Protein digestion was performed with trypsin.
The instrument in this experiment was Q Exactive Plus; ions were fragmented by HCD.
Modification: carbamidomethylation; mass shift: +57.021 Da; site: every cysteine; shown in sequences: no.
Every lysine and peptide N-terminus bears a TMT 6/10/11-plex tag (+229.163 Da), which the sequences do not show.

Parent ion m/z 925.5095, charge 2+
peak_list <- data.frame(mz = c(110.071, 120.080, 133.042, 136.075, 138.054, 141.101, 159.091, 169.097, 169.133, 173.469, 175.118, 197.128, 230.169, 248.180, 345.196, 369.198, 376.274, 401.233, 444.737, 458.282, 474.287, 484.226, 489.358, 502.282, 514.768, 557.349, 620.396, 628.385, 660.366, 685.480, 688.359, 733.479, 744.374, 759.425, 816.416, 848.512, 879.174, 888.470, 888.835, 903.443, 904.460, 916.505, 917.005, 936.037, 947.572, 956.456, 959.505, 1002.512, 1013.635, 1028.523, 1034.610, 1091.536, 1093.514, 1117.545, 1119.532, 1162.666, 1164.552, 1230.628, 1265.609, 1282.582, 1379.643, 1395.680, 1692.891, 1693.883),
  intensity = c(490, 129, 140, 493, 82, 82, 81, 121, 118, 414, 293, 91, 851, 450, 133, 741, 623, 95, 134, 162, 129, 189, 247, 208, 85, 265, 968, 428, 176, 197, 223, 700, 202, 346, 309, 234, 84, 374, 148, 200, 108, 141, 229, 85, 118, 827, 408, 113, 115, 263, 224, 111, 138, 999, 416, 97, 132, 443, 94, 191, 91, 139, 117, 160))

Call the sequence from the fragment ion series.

Precursor at m/z 925.5095 and 2+, hence neutral mass 1849.004 Da.

Starting from water plus a proton (19.018), the y series reads from the C-terminus:
y1 376.274: +357.256 = K(+229.16)
y3 620.396: +244.122 = a gap that fits F + P, or L/I + M (order open)
y4 733.479: +113.083 = L/I
y5 848.512: +115.033 = D
y6 947.572: +99.060 = V
y7 1034.610: +87.038 = S
y8 1162.666: +128.056 = Q
Mass difference, last y ion to MH+: 687.35 = an unread stretch

The b ions, taken from the N-terminus, build up from a proton (1.007):
b2 401.233: +400.226 = a gap that fits G + N, after taking off the terminal +229.16 (order open)
b3 502.282: +101.049 = T
b4 688.359: +186.077 = W
b5 816.416: +128.057 = Q
b6 903.443: +87.027 = S
b7 1002.512: +99.069 = V
b8 1117.545: +115.033 = D
b9 1230.628: +113.083 = L/I
Taking water and the last b ion from MH+ leaves 601.37 = an unread stretch

From these steps alone: [gap 400.226]TWQSVDL[gap 244.122]K. L = Leu or Ile.

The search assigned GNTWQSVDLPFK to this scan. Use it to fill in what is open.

- [TMT6plex]-GN: calculated 400.227, observed 400.226
- PF: calculated 244.121, observed 244.122
The whole peptide comes to 1849.014 Da, against 1849.004 measured.

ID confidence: 99%
Fragment matches: immonium F 120.080 | immonium W 159.091 | intact tag 230.169 | y1 376.274 | b2 401.233 | y6^2 474.287 | b3 502.282 | y3 620.396 | a4 660.366 | b4 688.359 | y4 733.479 | b5 816.416 | y5 848.512 | b6 903.443 | precursor-18^2 916.505 | precursor-17^2 917.005 | y6 947.572 | b7 1002.512 | y7 1034.610 | b8 1117.545 | y8 1162.666 | b9 1230.628